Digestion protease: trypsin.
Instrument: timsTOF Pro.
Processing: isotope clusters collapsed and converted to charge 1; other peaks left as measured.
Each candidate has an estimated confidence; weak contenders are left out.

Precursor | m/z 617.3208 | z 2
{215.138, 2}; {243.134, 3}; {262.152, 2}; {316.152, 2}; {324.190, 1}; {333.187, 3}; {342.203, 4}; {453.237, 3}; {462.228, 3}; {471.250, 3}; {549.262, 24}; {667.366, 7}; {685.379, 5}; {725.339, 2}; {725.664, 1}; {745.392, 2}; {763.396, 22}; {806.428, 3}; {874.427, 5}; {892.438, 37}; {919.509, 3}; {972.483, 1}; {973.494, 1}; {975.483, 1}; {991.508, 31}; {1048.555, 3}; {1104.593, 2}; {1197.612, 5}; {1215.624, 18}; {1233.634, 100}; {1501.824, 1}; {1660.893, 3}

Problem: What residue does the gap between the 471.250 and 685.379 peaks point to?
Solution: The spacing comes out at 214.129. That corresponds to lysine (K) with hydroxyisobutyrylation, residue mass 214.132.

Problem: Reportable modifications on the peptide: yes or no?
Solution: Yes, the peptide carries hydroxyisobutyrylation on K5.

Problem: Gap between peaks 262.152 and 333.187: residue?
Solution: The two peaks differ by 71.035; this matches alanine (A), residue mass 71.037.

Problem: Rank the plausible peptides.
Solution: ELVEK(+86.04)SEASR (high)

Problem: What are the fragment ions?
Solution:
262.152	y2 +SR
333.187	y3 +A
462.228	y4 +E
549.262	y5 +S
763.396	y6 +K(+86.04)
892.438	y7 +E
991.508	y8 +V
1104.593	y9 +L
243.134	b2 +EL
342.203	b3 +V
471.250	b4 +E
685.379	b5 +K(+86.04)
972.483	b8 +SEA
745.392	y6-H2O
874.427	y7-H2O
973.494	y8-H2O
324.190	b3-H2O
453.237	b4-H2O
667.366	b5-H2O
215.138	a2
1233.634	p

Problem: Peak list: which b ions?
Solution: b2, b3, b4, b5 and b8.

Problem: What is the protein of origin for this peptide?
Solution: Ribosome-binding protein 1 (Rrbp1, Q99PL5), residues 1040 to 1049 (not unique: other genes encoding it, 1).

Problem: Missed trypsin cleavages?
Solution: No missed cleavages.

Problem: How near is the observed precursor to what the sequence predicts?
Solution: m/z calculated: 617.3197. Resulting error: +1.8 ppm.